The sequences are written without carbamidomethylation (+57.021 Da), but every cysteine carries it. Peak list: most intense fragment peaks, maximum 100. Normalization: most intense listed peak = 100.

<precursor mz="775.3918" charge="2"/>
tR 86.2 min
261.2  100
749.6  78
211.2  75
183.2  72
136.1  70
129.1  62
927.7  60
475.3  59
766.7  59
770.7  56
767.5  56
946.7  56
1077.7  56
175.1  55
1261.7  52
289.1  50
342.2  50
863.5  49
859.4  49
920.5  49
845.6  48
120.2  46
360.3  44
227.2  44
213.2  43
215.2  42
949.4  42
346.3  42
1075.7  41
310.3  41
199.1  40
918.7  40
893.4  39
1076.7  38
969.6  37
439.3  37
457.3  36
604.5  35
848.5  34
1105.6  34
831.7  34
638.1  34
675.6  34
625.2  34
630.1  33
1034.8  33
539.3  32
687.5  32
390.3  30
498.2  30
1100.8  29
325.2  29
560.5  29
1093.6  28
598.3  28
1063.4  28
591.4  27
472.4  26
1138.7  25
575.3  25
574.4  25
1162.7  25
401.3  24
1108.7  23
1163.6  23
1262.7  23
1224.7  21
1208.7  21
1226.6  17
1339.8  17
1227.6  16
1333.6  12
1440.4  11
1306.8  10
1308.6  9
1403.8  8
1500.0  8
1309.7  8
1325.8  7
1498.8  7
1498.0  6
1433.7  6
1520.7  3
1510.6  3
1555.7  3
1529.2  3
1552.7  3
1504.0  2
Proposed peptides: {"[Delta:H(2)C(2)]-DFGEETTALSIVNK": 0.90}
Modifications: an acetaldehyde adduct on the N-terminus; Calculated monoisotopic mass: 1548.7672 Da; Backbone bonds with an ion: 9 of 13
Matched peaks:
* 120.2 = imm F
* 129.1 = y1-H2O
* 261.2 = y2 or a2
* 289.1 = b2
* 342.2 = y3-H2O
* 346.3 = b3
* 360.3 = y3
* 457.3 = b4-H2O
* 475.3 = b4
* 560.5 = y5
* 604.5 = b5
* 766.7 = p-H2O(2+)
* 845.6 = y8
* 859.4 = b8-H2O
* 946.7 = y9
* 1075.7 = y10
* 1077.7 = b10
* 1162.7 = a11
* 1261.7 = y12
* 1262.7 = y12 iso1
* 1403.8 = b13

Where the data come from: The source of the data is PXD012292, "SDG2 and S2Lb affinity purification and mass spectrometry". Derived from Arabidopsis thaliana. Experimental condition: material: seedlings; time: 10 days old. Protease used: trypsin. The mass spectrometer was Orbitrap Fusion. Fragment masses are of low resolution, good to about 0.5 m/z.